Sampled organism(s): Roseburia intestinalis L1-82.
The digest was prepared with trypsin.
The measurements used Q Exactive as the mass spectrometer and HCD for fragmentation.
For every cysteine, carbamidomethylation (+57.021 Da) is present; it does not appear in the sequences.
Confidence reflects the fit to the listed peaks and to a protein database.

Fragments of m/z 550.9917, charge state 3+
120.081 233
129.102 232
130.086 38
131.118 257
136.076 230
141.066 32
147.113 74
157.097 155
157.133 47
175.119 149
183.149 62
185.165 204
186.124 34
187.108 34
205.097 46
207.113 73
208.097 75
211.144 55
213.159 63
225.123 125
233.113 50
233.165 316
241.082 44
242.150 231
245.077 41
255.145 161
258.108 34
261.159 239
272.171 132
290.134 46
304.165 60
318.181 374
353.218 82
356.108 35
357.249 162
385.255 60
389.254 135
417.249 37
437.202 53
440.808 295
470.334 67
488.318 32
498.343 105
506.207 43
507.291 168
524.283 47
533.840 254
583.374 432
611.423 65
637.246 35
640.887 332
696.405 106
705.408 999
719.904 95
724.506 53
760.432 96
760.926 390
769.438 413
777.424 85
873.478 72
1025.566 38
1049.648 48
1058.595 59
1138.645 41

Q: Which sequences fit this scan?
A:
1) IQEDVADRLIIIPR (99%)

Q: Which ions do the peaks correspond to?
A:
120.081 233 none
129.102 232 none
130.086 38 none
131.118 257 none
136.076 230 none
141.066 32 none
147.113 74 none
157.097 155 none
157.133 47 none
175.119 149 y1
183.149 62 int(IP-CO)
185.165 204 none
186.124 34 none
187.108 34 none
205.097 46 none
207.113 73 none
208.097 75 none
211.144 55 int(IP)
213.159 63 none
225.123 125 b2-NH3
233.113 50 none
233.165 316 none
241.082 44 none
242.150 231 b2
245.077 41 int(ED)
255.145 161 y2-NH3
258.108 34 int(QE)
261.159 239 none
272.171 132 y2
290.134 46 none
304.165 60 none
318.181 374 none
353.218 82 none
356.108 35 none
357.249 162 none
385.255 60 y3
389.254 135 none
417.249 37 none
437.202 53 none
440.808 295 y7^2
470.334 67 none
488.318 32 none
498.343 105 y4
506.207 43 none
507.291 168 none
524.283 47 none
533.840 254 y9^2
583.374 432 y10^2
611.423 65 y5
637.246 35 none
640.887 332 y11^2
696.405 106 y12-H2O^2
705.408 999 y12^2
719.904 95 none
724.506 53 y6
760.432 96 y13-H2O^2
760.926 390 y13-NH3^2
769.438 413 y13^2
777.424 85 none
873.478 72 none
1025.566 38 none
1049.648 48 y9-NH3
1058.595 59 none
1138.645 41 none

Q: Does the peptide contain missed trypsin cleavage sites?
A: No cut occurred after R8, so the count is 1.

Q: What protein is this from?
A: Phospho-2-dehydro-3-deoxyheptonate aldolase (ROSINTL182_07545, C7GCB0), residues 76 to 89; number of other genes with the same peptide: 1.

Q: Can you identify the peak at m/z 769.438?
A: m/z 769.438 is assigned as y13^2, that is, the last 13 residues (QEDVADRLIIIPR), charge 2+.

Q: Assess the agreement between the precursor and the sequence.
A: Calculated m/z: 550.9894; error: +4.1 ppm.